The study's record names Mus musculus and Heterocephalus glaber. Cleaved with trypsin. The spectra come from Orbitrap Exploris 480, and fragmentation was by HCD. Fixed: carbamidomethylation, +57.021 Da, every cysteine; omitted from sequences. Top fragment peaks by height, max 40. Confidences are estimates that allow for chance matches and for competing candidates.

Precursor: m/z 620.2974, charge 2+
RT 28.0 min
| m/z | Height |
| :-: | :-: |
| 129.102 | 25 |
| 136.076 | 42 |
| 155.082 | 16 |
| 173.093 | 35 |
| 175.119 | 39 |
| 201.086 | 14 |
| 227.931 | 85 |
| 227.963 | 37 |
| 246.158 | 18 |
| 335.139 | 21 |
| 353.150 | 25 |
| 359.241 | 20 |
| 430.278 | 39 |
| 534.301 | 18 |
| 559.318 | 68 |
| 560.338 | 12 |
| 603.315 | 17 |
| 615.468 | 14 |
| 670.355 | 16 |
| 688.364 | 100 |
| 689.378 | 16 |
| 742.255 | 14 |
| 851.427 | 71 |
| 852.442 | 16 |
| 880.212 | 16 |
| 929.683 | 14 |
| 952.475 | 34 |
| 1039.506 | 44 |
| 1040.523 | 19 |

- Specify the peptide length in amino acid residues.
  Peptide length = 11 residues.

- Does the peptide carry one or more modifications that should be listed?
  The answer is yes: deamidation on Q6.

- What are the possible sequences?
  EASTYQ(deam)EALAR - very strong, 99%

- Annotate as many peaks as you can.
  175.119 is y1, 246.158 is y2, 359.241 is y3, 430.278 is y4, 559.318 is y5, 688.364 is y6, 851.427 is y7, 952.475 is y8, 1039.506 is y9, 201.086 is b2, 670.355 is y6-18, 173.093 is a2, 136.076 is imm Y